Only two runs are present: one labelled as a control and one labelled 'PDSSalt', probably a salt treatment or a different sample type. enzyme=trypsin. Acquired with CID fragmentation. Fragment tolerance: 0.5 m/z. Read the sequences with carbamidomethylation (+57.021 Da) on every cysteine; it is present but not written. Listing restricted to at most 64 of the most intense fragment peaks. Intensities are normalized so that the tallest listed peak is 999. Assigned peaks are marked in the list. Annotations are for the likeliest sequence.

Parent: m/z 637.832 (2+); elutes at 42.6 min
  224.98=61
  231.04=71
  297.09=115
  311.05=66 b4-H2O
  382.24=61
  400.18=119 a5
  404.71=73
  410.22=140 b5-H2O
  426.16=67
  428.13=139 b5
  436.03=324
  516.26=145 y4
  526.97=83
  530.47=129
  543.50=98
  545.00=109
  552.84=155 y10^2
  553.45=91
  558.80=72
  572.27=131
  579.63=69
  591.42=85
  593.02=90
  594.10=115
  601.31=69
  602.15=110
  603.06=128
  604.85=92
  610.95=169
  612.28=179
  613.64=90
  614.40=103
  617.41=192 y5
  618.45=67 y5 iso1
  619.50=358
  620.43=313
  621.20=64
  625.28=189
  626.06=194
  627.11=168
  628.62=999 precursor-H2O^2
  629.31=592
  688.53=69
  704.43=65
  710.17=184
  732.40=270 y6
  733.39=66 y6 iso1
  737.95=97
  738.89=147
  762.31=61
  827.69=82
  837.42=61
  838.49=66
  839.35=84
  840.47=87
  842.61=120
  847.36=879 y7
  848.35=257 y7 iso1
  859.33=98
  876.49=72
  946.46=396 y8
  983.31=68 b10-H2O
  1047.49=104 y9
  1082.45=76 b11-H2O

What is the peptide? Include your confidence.
LGGTVDDTELVR, very high